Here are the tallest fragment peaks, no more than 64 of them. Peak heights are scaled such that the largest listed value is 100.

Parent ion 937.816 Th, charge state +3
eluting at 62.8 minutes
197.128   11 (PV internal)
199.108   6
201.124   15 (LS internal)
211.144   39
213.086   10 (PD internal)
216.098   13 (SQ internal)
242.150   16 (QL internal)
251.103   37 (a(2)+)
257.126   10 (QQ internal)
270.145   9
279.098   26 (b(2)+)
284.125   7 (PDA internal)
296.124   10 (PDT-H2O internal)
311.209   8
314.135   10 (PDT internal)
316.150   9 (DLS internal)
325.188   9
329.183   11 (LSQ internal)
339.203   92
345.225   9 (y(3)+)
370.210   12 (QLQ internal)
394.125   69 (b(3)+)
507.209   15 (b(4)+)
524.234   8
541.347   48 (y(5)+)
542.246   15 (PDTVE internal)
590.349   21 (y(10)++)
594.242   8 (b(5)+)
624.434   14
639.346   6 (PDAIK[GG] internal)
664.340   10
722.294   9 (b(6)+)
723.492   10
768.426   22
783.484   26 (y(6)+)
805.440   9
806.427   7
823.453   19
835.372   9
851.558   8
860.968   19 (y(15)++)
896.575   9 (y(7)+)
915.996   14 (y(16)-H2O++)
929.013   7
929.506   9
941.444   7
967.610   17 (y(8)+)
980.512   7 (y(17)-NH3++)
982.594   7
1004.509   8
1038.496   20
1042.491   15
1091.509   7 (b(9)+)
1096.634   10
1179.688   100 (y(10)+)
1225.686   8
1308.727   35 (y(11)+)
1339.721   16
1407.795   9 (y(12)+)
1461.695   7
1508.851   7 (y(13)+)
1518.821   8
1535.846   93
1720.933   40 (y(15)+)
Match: DYDLSQLQQPDTVEPDAIK[GG]PVGIR
Assignment confidence: 99%
Could also be: nothing close
PTMs: a diglycine remnant of ubiquitin on K19; Molecular formula: C122H195N33O43; Calculated monoisotopic mass: 2810.4087 Da; Protein match: Cadherin-2 (CDH2, P19022); Taxon: Homo sapiens; Neutral mass: 2810.426 Da; Peptide ends: one end was not made by the enzyme; Residues the ladder does not order: D1-Y2, L7-Q9, P10-D11, P15-D16, P20-V21, G22-R24

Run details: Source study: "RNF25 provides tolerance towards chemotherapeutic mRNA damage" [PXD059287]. In terms of species, the sample is from Homo sapiens. Recorded for this sample: strain: HAP1; material: cells; dose: 5 µM; time: 4 hours; extract: diGly (ubiquitin remnant) peptide enrichment. enzyme=trypsin. The fragmentation method was HCD, and the measurements were made on Q Exactive Plus.